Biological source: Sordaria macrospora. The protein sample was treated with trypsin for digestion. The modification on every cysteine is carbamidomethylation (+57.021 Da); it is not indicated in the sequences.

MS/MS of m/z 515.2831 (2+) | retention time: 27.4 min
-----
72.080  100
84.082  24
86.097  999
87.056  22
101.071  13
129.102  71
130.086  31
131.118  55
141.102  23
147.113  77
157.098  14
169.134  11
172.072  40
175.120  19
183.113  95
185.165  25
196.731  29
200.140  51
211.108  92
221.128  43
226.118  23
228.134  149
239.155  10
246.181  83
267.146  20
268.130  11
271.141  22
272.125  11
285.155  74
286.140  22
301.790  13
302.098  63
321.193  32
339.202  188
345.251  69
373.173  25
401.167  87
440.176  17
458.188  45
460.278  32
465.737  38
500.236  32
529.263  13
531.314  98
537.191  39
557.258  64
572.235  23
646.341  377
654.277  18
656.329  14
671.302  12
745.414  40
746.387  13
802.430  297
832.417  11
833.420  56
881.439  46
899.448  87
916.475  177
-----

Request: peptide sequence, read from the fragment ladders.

Precursor m/z 515.2831 at 2+ works out to 1028.552 Da neutral mass.

y ladder, starting at 19.018 for water plus a proton, read from the C-terminus:
y1 147.113: +128.095 = K
y2 246.181: +99.068 = V
y3 345.251: +99.070 = V
y4 460.278: +115.027 = D
y5 531.314: +71.036 = A
y6 646.341: +115.027 = D
y7 745.414: +99.073 = V
y8 802.430: +57.016 = G
y9 916.475: +114.045 = N
Interval from the last y ion to the full peptide (MH+): 113.08 = L/I

Reading from the N-terminal end, the b series starts at a proton (1.007):
b2 228.134: +227.127 = perhaps A + R, or L/I + N, or Q + V (order unknown)
b3 285.155: +57.021 = G

The peptide assignment is INGVDADVVK, for which the calculated mass is 1028.550 Da. Telling L from I takes more than these masses.

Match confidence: very high
Assignments: 72.080: immonium V; 84.082: immonium K-17; 86.097: immonium L/I; 87.056: immonium N; 129.102: y(1)-18; 130.086: y(1)-17; 147.113: y(1); 157.098: internal-GV; 172.072: internal-NG; 200.140: a(2); 211.108: b(2)-17; 228.134: b(2); 246.181: y(2); 267.146: b(3)-18; 268.130: b(3)-17; 271.141: internal-NGV; 272.125: internal-GVD; 285.155: b(3); 286.140: internal-VDA; 302.098: internal-DAD; 345.251: y(3); 401.167: internal-VDAD; 460.278: y(4); 531.314: y(5); 646.341: y(6); 745.414: y(7); 802.430: y(8); 899.448: y(9)-17; 916.475: y(9)